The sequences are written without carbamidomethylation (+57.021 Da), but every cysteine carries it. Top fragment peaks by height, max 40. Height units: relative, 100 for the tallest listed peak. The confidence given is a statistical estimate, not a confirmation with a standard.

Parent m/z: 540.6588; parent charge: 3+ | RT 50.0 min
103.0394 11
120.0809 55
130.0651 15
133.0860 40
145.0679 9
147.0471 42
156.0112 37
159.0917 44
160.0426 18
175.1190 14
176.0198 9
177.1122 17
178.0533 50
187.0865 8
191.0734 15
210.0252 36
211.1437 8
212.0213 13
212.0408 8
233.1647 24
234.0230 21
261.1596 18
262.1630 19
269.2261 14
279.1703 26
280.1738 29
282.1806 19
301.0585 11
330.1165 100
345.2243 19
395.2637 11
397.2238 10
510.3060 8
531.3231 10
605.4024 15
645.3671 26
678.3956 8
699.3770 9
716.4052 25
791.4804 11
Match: IPALPIWLANSVVAR (prob. 99%)
Modifications: none
Monoisotopic mass: 1618.9559 Da
Error: -0.8 ppm
Backbone bonds with an ion: 10 of 14
Order not fixed by the main ion series: I1-P2, P5-I6, S11-V12, V13-A14
Marked peaks:
- y1, 175.1190
- y3, 345.2243
- y5, 531.3231
- y6, 645.3671
- y7, 716.4052
- b2, 211.1437
- b3, 282.1806
- b4, 395.2637
- b6, 605.4024
- b7, 791.4804
- y7-NH3, 699.3770
- internal-PIW, 397.2238
- internal-LPIW, 510.3060
- internal-PALPIW, 678.3956
- imm W, 159.0917

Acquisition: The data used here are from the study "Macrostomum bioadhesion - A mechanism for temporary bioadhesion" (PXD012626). The sample analysed here came from Macrostomum lignano. Conditions of this sample: strain: DV1; material: adhesive footprints. The protein sample was treated with trypsin for digestion. Instrument: Q Exactive, HCD.